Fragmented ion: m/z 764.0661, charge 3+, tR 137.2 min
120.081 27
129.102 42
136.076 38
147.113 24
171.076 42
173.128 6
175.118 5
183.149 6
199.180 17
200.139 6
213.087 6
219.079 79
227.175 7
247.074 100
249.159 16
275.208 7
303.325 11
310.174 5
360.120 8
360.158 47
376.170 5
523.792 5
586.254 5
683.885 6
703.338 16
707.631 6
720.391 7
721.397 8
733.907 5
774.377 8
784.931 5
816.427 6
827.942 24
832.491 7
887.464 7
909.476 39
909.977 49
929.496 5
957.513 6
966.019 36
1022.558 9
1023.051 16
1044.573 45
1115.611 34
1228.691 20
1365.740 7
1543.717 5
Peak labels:
247.074: b2
219.079: a2
909.977: y16++ 13C
360.158: b3
1044.573: y9
129.102: y1-H2O
909.476: y16++
136.076: immonium Y
966.019: y17++
1115.611: y10
827.942: y15++
147.113: y1
1228.691: y11
199.180: internal II-CO
1023.051: y18++ 13C
1022.558: y18++
832.491: y7
227.175: internal II
275.208: y2
213.087: internal PD
957.513: y17-NH3++
733.907: y13++
586.254: internal PDMLE
Likeliest peptide: DMIIYSTTHLAPDMLEALKK
Confidence: 99%
Mods: none | Molecular formula: C102H168N24O31S2 | Calculated mass: 2289.1749 Da | Mass error: +0.7 ppm | Explained intensity: 74% | Backbone bonds with an ion: 11 of 19 | Protein match: Fumarate hydratase, alpha subunit (NAMH_1233, B9L5I8) | Position in protein: 15-34 | Measured neutral mass: 2289.176 Da | Order not shown by the fragments: D1-M2, S6-T7, T8-H9, P12-D13, M14-L18

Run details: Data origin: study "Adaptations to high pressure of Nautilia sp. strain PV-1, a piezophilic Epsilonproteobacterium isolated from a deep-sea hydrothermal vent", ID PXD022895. Source species: Nautilia sp. PV-1. Sample details: strain: PV-1; material: cells; genome: NZ_CP026530. Digestion protease: trypsin. What were the spectra measured on? Q Exactive HF.